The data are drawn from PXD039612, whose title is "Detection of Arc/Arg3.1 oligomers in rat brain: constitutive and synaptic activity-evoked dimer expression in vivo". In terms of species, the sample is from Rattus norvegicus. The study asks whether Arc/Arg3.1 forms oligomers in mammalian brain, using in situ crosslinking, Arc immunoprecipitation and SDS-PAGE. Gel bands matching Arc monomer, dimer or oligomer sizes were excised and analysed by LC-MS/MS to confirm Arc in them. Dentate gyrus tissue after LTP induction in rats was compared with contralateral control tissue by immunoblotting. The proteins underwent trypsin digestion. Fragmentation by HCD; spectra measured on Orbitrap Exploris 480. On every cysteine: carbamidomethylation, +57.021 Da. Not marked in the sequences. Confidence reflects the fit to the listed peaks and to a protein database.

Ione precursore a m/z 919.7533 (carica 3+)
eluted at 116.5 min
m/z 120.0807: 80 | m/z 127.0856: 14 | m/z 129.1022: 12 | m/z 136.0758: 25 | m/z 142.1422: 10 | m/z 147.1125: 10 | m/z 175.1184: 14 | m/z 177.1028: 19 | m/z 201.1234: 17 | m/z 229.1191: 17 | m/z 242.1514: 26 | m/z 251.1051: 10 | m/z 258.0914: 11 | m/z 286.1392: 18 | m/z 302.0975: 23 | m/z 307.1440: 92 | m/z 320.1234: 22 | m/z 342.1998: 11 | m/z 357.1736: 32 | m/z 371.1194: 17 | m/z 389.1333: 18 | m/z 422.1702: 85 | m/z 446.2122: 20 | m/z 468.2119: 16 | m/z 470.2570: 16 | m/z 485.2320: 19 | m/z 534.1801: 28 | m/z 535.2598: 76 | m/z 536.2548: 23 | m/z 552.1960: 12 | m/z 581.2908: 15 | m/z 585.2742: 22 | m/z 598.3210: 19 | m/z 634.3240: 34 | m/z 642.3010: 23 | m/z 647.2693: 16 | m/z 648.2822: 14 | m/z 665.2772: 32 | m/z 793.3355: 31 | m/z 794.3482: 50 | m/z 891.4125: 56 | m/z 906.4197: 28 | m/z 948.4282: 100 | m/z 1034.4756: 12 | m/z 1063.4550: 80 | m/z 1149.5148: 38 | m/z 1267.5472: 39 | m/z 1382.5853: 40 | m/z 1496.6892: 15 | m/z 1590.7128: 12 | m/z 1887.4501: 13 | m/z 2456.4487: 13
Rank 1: DGESYLQLQDLLDGFDGPCVLDCK - 99%
Mods: only the fixed ones
Chemical formula: C118H181N29O43S2
Calculated mass: 2756.2309 Da
Mass error: +2.6 ppm
Bond coverage: 19 of 23
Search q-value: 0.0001
Neutral mass: 2756.238 Da
Order not shown by the fragments: D1-E3, G14-F15
What each peak is: y(1) at 147.1125, y(2) at 307.1440, y(3) at 422.1702, y(4) at 535.2598, y(5) at 634.3240, y(6) at 794.3482, y(7) at 891.4125, y(7)^2 at 446.2122, y(8) at 948.4282, y(9) at 1063.4550, y(11) at 1267.5472, y(12) at 1382.5853, b(3) at 302.0975, b(4) at 389.1333, b(5) at 552.1960, b(6) at 665.2772, b(7) at 793.3355, b(8) at 906.4197, b(9) at 1034.4756, b(10) at 1149.5148, y(1)-H2O at 129.1022, y(14)-H2O at 1590.7128, b(4)-H2O at 371.1194, b(5)-H2O at 534.1801, b(6)-H2O at 647.2693, int. DL-CO at 201.1234, int. DL at 229.1191, int. LQ at 242.1514, int. SY at 251.1051, int. PC at 258.0914, int. LDG at 286.1392, int. DGF at 320.1234, int. DLL at 342.1998, int. PCVLD at 585.2742, immonium F at 120.0807, immonium Y at 136.0758